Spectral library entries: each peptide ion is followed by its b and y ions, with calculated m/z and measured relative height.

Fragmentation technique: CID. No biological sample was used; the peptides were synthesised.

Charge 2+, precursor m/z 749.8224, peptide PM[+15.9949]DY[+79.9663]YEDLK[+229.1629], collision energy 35
245.095 (0.06) = b2
360.122 (0.10) = b3
376.276 (0.85) = y1
489.360 (1.00) = y2
570.265 (0.02) = y6^2
603.152 (0.24) = b4
604.387 (0.59) = y3
627.778 (0.04) = y7^2
701.296 (0.61) = y8^2
733.429 (0.52) = y4
766.215 (0.13) = b5
895.258 (0.21) = b6
896.493 (0.51) = y5
1010.285 (0.59) = b7
1123.369 (0.17) = b8
1139.522 (0.20) = y6
1254.549 (0.31) = y7

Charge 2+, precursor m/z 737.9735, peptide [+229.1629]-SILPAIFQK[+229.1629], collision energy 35
317.202 (0.12) = b1
376.276 (0.07) = y1
430.286 (0.31) = b2
466.792 (0.01) = y6^2
504.334 (0.07) = y2
543.370 (0.52) = b3
640.423 (0.01) = b4
651.403 (0.20) = y3
711.460 (0.09) = b5
764.487 (0.07) = y4
824.544 (0.12) = b6
835.524 (0.05) = y5
932.577 (1.00) = y6
971.613 (0.06) = b7
1045.661 (0.20) = y7
1099.671 (0.05) = b8
1158.745 (0.08) = y8

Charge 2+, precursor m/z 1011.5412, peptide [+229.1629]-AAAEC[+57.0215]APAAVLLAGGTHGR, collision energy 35
301.207 (0.05) = b1
369.199 (0.03) = y3
372.244 (0.16) = b2
443.282 (0.15) = b3
470.247 (0.02) = y4
527.268 (0.04) = y5
561.823 (0.01) = y12^2
572.324 (0.30) = b4
584.290 (0.15) = y6
655.327 (0.19) = y7
725.883 (0.02) = y15^2
732.355 (0.47) = b5
768.411 (0.16) = y8
803.392 (0.62) = b6
861.441 (0.03) = y18^2
881.495 (0.24) = y9
895.975 (0.03) = b17^2
900.445 (0.04) = b7
924.485 (0.07) = b18^2
971.482 (0.15) = b8
980.564 (0.59) = y10
1042.519 (0.17) = b9
1051.601 (0.13) = y11
1122.638 (0.05) = y12
1141.587 (0.22) = b10
1219.691 (1.00) = y13
1254.671 (0.21) = b11
1290.728 (0.28) = y14
1367.755 (0.16) = b12
1438.793 (0.19) = b13
1450.758 (0.41) = y15
1495.814 (0.03) = b14
1552.835 (0.01) = b15
1579.801 (0.20) = y16
1650.838 (0.19) = y17
1653.883 (0.05) = b16
1721.875 (0.18) = y18
1790.942 (0.02) = b17
1847.964 (0.03) = b18

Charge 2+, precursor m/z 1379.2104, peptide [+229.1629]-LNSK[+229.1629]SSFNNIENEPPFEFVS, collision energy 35
725.350 (0.03) = y6
782.448 (0.02) = b10^2
822.403 (0.67) = y7
846.970 (0.04) = b11^2
901.587 (0.04) = b4
903.991 (0.04) = b12^2
951.446 (0.01) = y8
968.512 (0.27) = b13^2
988.619 (0.03) = b5
1017.039 (0.06) = b14^2
1065.489 (0.05) = y9
1075.651 (0.03) = b6
1107.549 (0.02) = y17^2
1139.099 (0.15) = b16^2
1151.065 (0.01) = y18^2
1194.531 (0.12) = y10
1203.621 (0.22) = b17^2
1208.087 (0.01) = y19^2
1222.720 (0.07) = b7
1277.155 (0.53) = b18^2
1307.615 (0.02) = y11
1326.689 (0.51) = b19^2
1336.763 (0.09) = b8
1421.658 (0.02) = y12
1450.805 (0.06) = b9
1535.701 (0.04) = y13
1563.890 (0.17) = b10
1692.932 (0.18) = b11
1806.975 (0.15) = b12
1936.018 (1.00) = b13

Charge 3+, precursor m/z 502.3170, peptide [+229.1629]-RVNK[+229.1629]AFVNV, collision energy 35
232.129 (0.17) = y2
453.784 (0.25) = y6^2
478.824 (0.17) = b4^2
514.342 (0.08) = b5^2
587.877 (1.00) = b6^2
637.411 (0.83) = b7^2
694.432 (0.92) = b8^2